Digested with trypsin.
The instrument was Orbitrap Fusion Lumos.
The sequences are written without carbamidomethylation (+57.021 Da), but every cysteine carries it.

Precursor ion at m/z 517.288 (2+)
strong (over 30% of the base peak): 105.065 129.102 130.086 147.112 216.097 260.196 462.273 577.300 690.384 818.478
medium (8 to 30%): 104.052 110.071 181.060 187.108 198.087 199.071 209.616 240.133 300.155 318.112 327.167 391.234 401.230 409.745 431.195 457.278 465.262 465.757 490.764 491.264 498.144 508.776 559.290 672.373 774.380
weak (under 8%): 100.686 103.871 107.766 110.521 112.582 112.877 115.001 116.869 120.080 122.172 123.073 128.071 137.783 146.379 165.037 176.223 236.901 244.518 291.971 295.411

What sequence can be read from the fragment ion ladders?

Neutral precursor mass: 1032.561 Da, from m/z 517.288 at charge 2+.

From the C-terminus, the y series, with water plus one proton (19.018) as its origin:
y1 147.112: +128.094 = K
y2 260.196: +113.084 = L/I
y3 391.234: +131.038 = M
y4 462.273: +71.039 = A
y5 577.300: +115.027 = D
y6 690.384: +113.084 = L/I
y7 818.478: +128.094 = K
From the end of the y ladder to the whole peptide (MH+): 215.09 = possibly N + T, or Q + S (order not shown)

Starting from a proton (1.007), the b series reads from the N-terminus:
b2 216.097: +215.090 = possibly N + T, or Q + S (order not shown)
b4 457.278: +241.181 = possibly K + L/I (order not shown)
b(n) 774.380: +317.102 = possibly M + W (order not shown)
From the last b ion up to MH+ less water: 241.18 = possibly K + L/I (order not shown)

Together the steps give <gap 215.090>KLDAMLK, with each open stretch written as its mass. L is written for L/I.

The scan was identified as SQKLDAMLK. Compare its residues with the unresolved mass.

Gap 215.090 -> SQ (215.091)
The peptide's calculated mass is 1032.564 Da.

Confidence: confident, 99%
Annotated peaks: y(7) (818.478) | y(1)-18 (129.102) | y(6) (690.384) | y(1) (147.112) | b(2) (216.097) | y(5) (577.300) | y(1)-17 (130.086) | y(4) (462.273) | y(2) (260.196) | internal-LDAM (431.195) | b(7) (774.380) | y(3) (391.234) | y(6)-18 (672.373) | y(5)-18 (559.290) | y(8)-17(2+) (465.262) | internal-LDA (300.155) | internal-DAM (318.112) | y(7)(2+) (409.745) | b(4) (457.278) | b(2)-18 (198.087) | b(2)-17 (199.071) | b(3)-17 (327.167) | y(7)-17(2+) (401.230) | M immonium (104.052) | p-17(2+) (508.776)